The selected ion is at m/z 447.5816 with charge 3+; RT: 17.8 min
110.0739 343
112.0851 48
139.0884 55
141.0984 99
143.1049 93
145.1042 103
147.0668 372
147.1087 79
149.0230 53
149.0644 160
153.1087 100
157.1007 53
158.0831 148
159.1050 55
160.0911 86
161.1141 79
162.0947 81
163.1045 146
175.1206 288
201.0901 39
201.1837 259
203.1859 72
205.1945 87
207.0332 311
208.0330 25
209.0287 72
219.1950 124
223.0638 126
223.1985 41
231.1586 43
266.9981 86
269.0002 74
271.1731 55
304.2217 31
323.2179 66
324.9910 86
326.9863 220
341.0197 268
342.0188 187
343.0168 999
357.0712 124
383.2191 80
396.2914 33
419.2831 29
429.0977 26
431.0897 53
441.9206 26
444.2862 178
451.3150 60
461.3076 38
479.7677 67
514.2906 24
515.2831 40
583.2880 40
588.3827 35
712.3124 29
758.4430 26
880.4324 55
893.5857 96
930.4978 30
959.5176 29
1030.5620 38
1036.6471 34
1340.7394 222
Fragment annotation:
m/z 110.0739: immonium H
m/z 112.0851: immonium R-NH3
m/z 175.1206: y1
m/z 231.1586: b1++
m/z 271.1731: b2-NH3++
m/z 383.2191: y3
m/z 461.3076: b1
m/z 479.7677: b6++
m/z 515.2831: b7++
m/z 583.2880: y5
m/z 758.4430: b4
m/z 880.4324: y8
Interpretation: [iTRAQ8plex]-RPAEAEAHR (probable, 95%)
Error: -2.5 ppm
Explained intensity: 16%
Bonds covered: 5 of 8
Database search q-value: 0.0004
Protein match: Flotillin-2 (FLOT2, Q14254)
Protein positions: 288-296
Observed mass: 1339.723 Da

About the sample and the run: The origin of the sample is Homo sapiens. Enzyme used for proteolysis: trypsin. Recorded on TripleTOF 5600.